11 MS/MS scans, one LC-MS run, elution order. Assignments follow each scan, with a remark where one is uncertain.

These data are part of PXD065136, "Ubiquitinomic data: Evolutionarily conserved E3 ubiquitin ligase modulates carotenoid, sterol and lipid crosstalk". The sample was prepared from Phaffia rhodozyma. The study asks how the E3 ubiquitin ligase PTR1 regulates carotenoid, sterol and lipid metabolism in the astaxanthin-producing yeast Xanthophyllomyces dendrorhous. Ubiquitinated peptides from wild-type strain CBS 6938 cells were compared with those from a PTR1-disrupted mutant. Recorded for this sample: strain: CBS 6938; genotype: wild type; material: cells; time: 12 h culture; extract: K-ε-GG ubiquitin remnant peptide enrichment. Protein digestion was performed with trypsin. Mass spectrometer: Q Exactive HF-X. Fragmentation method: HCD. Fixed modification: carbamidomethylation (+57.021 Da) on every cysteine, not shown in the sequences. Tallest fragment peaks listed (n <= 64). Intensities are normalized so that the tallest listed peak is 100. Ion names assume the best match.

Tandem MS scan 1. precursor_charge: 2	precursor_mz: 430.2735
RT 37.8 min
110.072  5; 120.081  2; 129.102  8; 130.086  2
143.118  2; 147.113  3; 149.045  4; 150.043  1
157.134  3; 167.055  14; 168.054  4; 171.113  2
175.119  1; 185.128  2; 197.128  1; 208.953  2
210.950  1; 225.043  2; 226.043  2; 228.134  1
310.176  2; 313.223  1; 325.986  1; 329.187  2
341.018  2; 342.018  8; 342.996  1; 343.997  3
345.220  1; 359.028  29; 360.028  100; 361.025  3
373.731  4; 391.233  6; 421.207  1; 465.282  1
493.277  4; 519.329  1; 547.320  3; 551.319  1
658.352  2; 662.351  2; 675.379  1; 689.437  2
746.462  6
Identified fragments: 147.11 is y1+ +K | 391.23 is y3+ +PF | 519.33 is y4+ +K | 689.44 is y6+ +GL | 345.22 is y6++ | 746.46 is y7+ +G | 373.73 is y7++ | 171.11 is b2+ +LG | 228.13 is b3+ +G | 129.10 is y1-H2O+ | 130.09 is y1-NH3+ | 143.12 is a2+ | 120.08 is Imm-F
Candidate: LGGLKPFK (90%)
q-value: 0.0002; Precursor neutral mass: 858.532 Da

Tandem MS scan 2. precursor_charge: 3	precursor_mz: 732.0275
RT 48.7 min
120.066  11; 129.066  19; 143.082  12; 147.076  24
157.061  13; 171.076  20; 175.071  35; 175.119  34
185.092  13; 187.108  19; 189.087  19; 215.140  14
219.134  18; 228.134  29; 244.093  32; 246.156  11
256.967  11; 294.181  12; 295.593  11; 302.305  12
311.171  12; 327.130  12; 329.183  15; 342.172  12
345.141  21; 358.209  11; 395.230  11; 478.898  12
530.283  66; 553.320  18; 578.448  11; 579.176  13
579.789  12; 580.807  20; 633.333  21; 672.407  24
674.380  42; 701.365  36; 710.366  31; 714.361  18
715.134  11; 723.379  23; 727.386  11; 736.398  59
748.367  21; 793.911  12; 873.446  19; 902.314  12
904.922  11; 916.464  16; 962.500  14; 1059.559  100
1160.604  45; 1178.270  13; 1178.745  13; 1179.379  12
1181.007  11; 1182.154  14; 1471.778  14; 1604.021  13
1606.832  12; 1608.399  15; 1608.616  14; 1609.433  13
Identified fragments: 358.21 is y2+ +PK(+114.04) | 962.50 is y9+ | 1059.56 is y10+ +P | 530.28 is y10++ | 1160.60 is y11+ +T | 580.81 is y11++ | 1471.78 is y14+ +PTL | 736.40 is y14++ | 793.91 is y15++ +D | 916.46 is y18++ +SGT | 175.07 is b2+ +SS | 727.39 is y14-H2O++ | 157.06 is b2-H2O+ | 244.09 is b3-H2O+ | 345.14 is b4-H2O+ | 147.08 is a2+
Candidate: SSSTSGTDPTLTPSKGAFGGPK(+114.04) (55%); SSSTSGTDPTLTPSK(+114.04)GAFGGPK (35%)
Precursor neutral mass: 2193.061 Da

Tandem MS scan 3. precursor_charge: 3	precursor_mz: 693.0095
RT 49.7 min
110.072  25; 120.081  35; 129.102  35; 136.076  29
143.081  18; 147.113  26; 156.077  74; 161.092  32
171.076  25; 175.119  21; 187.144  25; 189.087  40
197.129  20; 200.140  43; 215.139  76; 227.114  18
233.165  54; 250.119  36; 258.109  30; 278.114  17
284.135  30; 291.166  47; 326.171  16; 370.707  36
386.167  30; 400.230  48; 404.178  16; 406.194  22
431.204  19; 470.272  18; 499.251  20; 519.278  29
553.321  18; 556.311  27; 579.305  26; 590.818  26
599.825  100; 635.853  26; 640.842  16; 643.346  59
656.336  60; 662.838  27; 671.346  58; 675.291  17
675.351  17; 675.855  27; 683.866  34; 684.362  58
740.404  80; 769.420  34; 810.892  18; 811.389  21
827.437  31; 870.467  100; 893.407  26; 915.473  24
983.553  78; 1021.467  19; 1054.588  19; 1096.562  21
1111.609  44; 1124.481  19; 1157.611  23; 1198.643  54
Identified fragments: 175.12 is y1+ +R | 400.23 is y4+ +PAG | 643.35 is y7+ +GSV | 740.40 is y8+ +P | 370.71 is y8++ | 827.44 is y9+ +S | 278.11 is b2+ +NY | 250.12 is a2+ | 136.08 is Imm-Y
Candidate: NYQK(+114.04)MTLQESPGSVPAGR (90%)
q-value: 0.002; Precursor neutral mass: 2076.007 Da

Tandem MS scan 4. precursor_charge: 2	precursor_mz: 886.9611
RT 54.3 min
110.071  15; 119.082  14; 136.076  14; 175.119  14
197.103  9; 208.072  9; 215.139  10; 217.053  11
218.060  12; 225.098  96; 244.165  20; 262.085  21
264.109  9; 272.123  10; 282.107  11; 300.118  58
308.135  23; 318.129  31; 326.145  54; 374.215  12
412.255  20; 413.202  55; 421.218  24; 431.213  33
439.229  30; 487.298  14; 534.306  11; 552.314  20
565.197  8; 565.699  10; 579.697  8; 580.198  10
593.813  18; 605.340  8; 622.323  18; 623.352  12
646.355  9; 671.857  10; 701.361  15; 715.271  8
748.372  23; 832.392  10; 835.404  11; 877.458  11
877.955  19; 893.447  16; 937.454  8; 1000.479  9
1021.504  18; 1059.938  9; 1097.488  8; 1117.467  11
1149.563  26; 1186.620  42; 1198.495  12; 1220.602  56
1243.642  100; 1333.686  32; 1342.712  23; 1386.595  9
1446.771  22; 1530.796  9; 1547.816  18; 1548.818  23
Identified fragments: 244.17 is y2+ +PK | 412.26 is y4+ +PA | 646.36 is y6+ +SF | 1186.62 is y11+ | 593.81 is y11++ | 1243.64 is y12+ +G | 622.32 is y12++ | 1342.71 is y13+ +V | 671.86 is y13++ | 318.13 is b3+ +DTT | 431.21 is b4+ +L | 300.12 is b3-H2O+ | 413.20 is b4-H2O+ | 877.96 is precursor-H2O++
Candidate: DTTLVGPSGGK(+114.04)SFPAPK (90%)
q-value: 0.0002; Precursor neutral mass: 1771.908 Da
Another precursor seems to contribute: SHTLLAQQNYELAQR [z=2] - 175.12 is y1+ | 225.10 is b2+ | 326.15 is b3+ | 374.22 is y3+ | 439.23 is b4+ | 487.30 is y4+ | 552.31 is b5+ | 623.35 is b6+ | 893.45 is y7+ | 1021.50 is y8+ | 1149.56 is y9+ | 1220.60 is y10+ | 1333.69 is y11+ | 1446.77 is y12+ | 1547.82 is y13+

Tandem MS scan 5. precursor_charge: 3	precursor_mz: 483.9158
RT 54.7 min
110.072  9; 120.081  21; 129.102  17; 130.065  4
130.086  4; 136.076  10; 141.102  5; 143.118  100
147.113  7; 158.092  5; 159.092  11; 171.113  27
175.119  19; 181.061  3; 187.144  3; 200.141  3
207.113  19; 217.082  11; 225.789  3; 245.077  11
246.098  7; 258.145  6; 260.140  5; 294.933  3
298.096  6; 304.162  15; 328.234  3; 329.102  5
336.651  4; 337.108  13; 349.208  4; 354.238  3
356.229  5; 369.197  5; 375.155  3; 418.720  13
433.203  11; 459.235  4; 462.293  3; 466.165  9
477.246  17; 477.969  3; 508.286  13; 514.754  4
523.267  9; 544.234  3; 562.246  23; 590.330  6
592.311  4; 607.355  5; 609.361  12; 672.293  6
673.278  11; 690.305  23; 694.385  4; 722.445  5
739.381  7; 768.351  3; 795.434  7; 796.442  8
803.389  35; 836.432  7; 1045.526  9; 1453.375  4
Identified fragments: 175.12 is y1+ +R | 304.16 is y2+ +E | 433.20 is y3+ +E | 562.25 is y4+ +E | 690.31 is y5+ +Q | 803.39 is y6+ +L | 1045.53 is y7+ +K(+114.04) | 523.27 is y7++ | 171.11 is b2+ +GI | 258.15 is b3+ +S | 158.09 is y1-NH3+ | 544.23 is y4-H2O+ | 672.29 is y5-H2O+ | 673.28 is y5-NH3+ | 336.65 is y5-H2O++ | 514.75 is y7-NH3++ | 143.12 is a2+ | 328.23 is K(+114.04)L-CO internal | 356.23 is K(+114.04)L internal | 459.24 is SFK(+114.04)-H2O internal | 477.25 is SFK(+114.04) internal | 590.33 is ISFK(+114.04) internal | 120.08 is Imm-F
Candidate: GISFK(+114.04)LQEEER (99%)
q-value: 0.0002; Precursor neutral mass: 1448.726 Da

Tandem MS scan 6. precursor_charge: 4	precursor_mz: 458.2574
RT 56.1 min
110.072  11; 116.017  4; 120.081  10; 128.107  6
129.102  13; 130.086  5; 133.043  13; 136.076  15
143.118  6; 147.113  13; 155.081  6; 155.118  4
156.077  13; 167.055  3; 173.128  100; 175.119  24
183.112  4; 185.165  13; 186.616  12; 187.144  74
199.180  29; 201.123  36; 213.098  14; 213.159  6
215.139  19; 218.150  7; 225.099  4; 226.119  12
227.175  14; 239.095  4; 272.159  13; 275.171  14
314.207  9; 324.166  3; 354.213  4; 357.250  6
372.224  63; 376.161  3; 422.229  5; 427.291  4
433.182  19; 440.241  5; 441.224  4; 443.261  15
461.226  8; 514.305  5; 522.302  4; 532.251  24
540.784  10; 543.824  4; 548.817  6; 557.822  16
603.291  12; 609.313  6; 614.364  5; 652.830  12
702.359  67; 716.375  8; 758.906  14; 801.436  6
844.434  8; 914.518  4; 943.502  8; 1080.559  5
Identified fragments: 147.11 is y1+ +K | 218.15 is y2+ +A | 275.17 is y3+ +G | 372.22 is y4+ +P | 186.62 is y4++ | 443.26 is y5+ +A | 603.29 is y6+ +C | 716.38 is y7+ +L | 844.43 is y8+ +Q | 943.50 is y9+ +V | 1080.56 is y10+ +H | 540.78 is y10++ | 609.31 is y11++ +H | 652.83 is y12++ +S | 702.36 is y13++ +V | 758.91 is y14++ +L | 201.12 is b2+ +TV | 314.21 is b3+ +I | 427.29 is b4+ +L | 557.82 is b10++ | 614.36 is b11++ +L | 129.10 is y1-H2O+ | 130.09 is y1-NH3+ | 354.21 is y4-H2O+ | 183.11 is b2-H2O+ | 548.82 is b10-H2O++ | 173.13 is a2+ | 155.08 is PG internal | 185.17 is VI-CO internal | 199.18 is IL-CO internal | 213.16 is VI internal | 225.10 is SH internal | 226.12 is APG internal | 227.18 is IL internal | 324.17 is VSH internal | 461.23 is VSHH internal | 110.07 is Imm-H | 133.04 is Imm-C(cam)
Candidate: TVILVSHHVQLCAPGAK (99%)
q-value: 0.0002; Precursor neutral mass: 1829.000 Da

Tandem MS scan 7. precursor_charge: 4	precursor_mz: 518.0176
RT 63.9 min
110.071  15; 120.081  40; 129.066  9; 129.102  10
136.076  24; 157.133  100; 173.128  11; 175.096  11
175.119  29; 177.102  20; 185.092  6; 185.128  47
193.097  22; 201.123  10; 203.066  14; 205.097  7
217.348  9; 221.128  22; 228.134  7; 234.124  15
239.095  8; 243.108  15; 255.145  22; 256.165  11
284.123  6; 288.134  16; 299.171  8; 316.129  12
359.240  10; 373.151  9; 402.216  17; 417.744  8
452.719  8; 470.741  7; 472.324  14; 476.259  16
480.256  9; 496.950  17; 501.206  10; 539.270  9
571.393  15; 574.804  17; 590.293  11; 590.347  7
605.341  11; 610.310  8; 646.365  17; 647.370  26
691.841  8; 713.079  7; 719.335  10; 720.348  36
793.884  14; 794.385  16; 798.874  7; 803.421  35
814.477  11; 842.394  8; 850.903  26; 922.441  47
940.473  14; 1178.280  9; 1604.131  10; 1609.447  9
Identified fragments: 175.12 is y1+ +R | 803.42 is y7+ | 402.22 is y7++ | 940.47 is y8+ +H | 470.74 is y8++ | 539.27 is y9++ +H | 610.31 is y11++ +AA | 691.84 is y12++ +Y | 720.35 is y13++ +G | 793.88 is y14++ +F | 850.90 is y15++ +N | 185.13 is b2+ +AI | 256.17 is b3+ +A | 842.39 is y15-NH3++ | 157.13 is a2+ | 177.10 is FG-CO internal | 205.10 is FG internal | 228.13 is IN internal | 299.17 is AIN internal | 110.07 is Imm-H | 120.08 is Imm-F | 136.08 is Imm-Y | 794.39 is y14++ iso1
Candidate: AIAINFGYAAHHGGHTYLR (99%)
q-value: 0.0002; Precursor neutral mass: 2068.041 Da

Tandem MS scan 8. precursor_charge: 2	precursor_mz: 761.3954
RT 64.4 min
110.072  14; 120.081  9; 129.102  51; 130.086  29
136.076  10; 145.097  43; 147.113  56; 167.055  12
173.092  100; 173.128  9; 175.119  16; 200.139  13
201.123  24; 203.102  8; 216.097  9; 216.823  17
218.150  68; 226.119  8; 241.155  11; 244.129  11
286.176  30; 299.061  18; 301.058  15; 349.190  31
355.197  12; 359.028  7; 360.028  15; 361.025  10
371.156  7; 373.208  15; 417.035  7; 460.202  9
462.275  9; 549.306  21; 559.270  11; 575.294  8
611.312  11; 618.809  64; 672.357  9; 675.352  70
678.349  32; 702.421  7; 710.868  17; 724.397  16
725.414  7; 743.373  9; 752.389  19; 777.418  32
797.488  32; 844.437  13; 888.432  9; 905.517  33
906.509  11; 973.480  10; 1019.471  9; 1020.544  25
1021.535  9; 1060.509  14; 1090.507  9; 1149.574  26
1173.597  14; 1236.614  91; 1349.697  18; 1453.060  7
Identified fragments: 147.11 is y1+ +K | 218.15 is y2+ +A | 349.19 is y3+ +M | 462.28 is y4+ +L | 549.31 is y5+ +S | 678.35 is y6+ +E | 777.42 is y7+ +V | 905.52 is y8+ +K | 1020.54 is y9+ +D | 1149.57 is y10+ +E | 575.29 is y10++ | 1236.61 is y11+ +S | 618.81 is y11++ | 1349.70 is y12+ +I | 675.35 is y12++ | 710.87 is y13++ +A | 173.09 is b2+ +TA | 286.18 is b3+ +I | 373.21 is b4+ +S | 844.44 is b8+ | 973.48 is b9+ +E | 1060.51 is b10+ +S | 1173.60 is b11+ +L | 129.10 is y1-H2O+ | 130.09 is y1-NH3+ | 200.14 is y2-H2O+ | 201.12 is y2-NH3+ | 355.20 is b4-H2O+ | 145.10 is a2+ | 752.39 is precursor-H2O++ | 244.13 is DK internal | 460.20 is SEDK internal
Candidate: TAISEDKVESLMAK (99%)
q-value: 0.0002; Precursor neutral mass: 1520.776 Da

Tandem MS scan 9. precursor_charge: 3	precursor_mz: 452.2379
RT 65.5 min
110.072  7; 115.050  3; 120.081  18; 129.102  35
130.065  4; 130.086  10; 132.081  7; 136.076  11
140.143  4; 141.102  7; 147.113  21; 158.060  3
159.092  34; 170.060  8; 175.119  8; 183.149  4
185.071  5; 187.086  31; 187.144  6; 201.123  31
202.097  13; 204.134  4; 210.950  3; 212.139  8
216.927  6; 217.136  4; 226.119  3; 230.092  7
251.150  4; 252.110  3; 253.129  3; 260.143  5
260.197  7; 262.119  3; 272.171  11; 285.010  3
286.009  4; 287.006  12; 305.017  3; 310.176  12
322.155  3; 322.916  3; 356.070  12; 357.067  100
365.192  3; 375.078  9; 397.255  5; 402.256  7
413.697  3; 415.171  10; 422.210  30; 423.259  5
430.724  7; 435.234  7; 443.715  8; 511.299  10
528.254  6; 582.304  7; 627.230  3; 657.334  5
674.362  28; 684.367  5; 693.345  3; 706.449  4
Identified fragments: 147.11 is y1+ +K | 310.18 is y2+ +Y | 423.26 is y3+ +L | 684.37 is y5+ +NF | 129.10 is y1-H2O+ | 130.09 is y1-NH3+ | 201.12 is a2+ | 120.08 is Imm-F | 136.08 is Imm-Y
Candidate: DIK(+114.04)AENFLYK (90%)
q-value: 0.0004; Precursor neutral mass: 1353.692 Da

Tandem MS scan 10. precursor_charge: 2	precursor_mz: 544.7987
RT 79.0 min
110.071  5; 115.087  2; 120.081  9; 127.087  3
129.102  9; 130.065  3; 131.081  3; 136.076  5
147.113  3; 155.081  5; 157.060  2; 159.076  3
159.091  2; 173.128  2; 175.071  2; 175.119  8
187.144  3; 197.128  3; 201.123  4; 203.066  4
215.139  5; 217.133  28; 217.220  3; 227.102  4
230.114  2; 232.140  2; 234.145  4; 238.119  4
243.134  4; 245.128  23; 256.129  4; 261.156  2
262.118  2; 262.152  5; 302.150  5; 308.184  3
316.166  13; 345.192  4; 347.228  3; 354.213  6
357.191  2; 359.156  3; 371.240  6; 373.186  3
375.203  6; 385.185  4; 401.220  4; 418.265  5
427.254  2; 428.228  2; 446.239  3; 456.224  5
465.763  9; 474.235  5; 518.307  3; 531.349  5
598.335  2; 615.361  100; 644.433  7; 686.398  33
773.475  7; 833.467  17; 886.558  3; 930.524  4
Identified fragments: 175.12 is y1+ +R | 371.24 is y3+ +PV | 518.31 is y4+ +F | 615.36 is y5+ +P | 308.18 is y5++ | 686.40 is y6+ +A | 833.47 is y7+ +F | 930.52 is y8+ +P | 465.76 is y8++ | 159.08 is b2+ +TG | 256.13 is b3+ +P | 474.24 is b5+ +FA | 354.21 is y3-NH3+ | 598.34 is y5-NH3+ | 238.12 is b3-H2O+ | 385.19 is b4-H2O+ | 456.22 is b5-H2O+ | 131.08 is a2+ | 446.24 is a5+ | 127.09 is GP-CO internal | 155.08 is GP internal | 197.13 is PV internal | 217.13 is PF-CO internal | 245.13 is PF internal | 302.15 is GPF internal | 316.17 is PFA internal | 373.19 is GPFA internal | 120.08 is Imm-F
Candidate: TGPFAPFPVR (99%)
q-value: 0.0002; Precursor neutral mass: 1087.583 Da
Another precursor seems to contribute: SDIELIALSK [z=2] - 147.11 is y1+ | 203.07 is b2+ | 234.15 is y2+ | 347.23 is y3+ | 418.27 is y4+ | 531.35 is y5+ | 644.43 is y6+ | 773.48 is y7+ | 886.56 is y8+

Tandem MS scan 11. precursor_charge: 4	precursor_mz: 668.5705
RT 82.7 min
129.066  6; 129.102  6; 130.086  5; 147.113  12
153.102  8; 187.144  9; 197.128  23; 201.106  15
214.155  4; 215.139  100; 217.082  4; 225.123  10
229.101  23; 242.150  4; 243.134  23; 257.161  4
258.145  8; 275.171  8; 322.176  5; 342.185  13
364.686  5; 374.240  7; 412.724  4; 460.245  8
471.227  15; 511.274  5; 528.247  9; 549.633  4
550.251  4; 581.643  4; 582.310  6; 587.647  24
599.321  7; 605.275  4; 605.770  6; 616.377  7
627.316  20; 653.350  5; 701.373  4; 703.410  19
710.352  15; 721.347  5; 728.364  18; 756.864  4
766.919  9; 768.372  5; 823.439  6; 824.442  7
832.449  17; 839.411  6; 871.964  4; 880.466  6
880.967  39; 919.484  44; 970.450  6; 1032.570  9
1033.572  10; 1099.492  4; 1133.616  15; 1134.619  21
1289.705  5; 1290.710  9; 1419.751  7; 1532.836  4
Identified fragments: 511.27 is y4+ | 582.31 is y5+ +A | 653.35 is y6+ +A | 768.37 is y7+ +D | 839.41 is y8+ +A | 970.45 is y9+ +M | 1099.49 is y10+ +E | 550.25 is y10++ | 721.35 is y13++ +TLQ | 756.86 is y14++ +A | 242.15 is b2+ +QL | 605.28 is y11-H2O++ | 605.77 is y11-NH3++ | 225.12 is b2-NH3+ | 214.16 is a2+
Candidate: QLCEK(+114.04)SGELATLQEMADAAHQAR (90%)
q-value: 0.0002; Precursor neutral mass: 2670.253 Da